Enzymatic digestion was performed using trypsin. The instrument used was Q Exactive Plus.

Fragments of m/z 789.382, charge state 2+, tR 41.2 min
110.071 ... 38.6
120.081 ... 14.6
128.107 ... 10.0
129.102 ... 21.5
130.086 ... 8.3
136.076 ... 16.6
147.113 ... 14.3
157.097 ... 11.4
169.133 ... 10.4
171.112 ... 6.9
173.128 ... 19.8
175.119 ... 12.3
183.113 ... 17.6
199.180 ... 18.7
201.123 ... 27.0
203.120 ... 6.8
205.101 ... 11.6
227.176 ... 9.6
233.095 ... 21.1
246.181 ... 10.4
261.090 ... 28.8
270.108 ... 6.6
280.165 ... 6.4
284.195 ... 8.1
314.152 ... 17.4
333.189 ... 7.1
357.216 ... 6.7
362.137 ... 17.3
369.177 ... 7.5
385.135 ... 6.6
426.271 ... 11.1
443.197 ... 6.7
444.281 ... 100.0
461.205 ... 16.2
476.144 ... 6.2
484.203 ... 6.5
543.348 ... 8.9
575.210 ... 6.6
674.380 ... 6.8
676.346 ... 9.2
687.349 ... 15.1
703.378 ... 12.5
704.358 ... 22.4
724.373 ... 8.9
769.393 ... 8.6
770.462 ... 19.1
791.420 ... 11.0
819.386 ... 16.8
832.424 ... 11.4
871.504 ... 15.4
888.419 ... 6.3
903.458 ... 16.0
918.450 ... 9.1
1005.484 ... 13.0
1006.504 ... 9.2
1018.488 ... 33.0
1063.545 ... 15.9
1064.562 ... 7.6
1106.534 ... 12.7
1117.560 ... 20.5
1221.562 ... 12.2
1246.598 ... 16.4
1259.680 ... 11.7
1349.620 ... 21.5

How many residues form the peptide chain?
It has 14 residues.

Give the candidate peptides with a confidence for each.
VTMEVDAEC[Carbamidomethyl]VPTVK
Est. probability: 0.99

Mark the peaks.
  147.113 y1
  246.181 y2
  444.281 y4
  543.348 y5
  703.378 y6
  832.424 y7
  903.458 y8
  1018.488 y9
  1117.560 y10
  1246.598 y11
  201.123 b2
  461.205 b4
  129.102 y1-H2O
  130.086 y1-NH3
  426.271 y4-H2O
  183.113 b2-H2O
  314.152 b3-H2O
  443.197 b4-H2O
  173.128 a2
  362.137 internal TME
  476.144 internal DAEC[Carbamidomethyl]
Another precursor seems to contribute: ILGADTSVDLEETGR/2 at m/z 788.40, with y1 175.119, b2 227.176, b3 284.195, y3 333.189, y6 704.358, y7 819.386, y8 918.450, y9 1005.484, y10 1106.534, y11 1221.562, y13 1349.620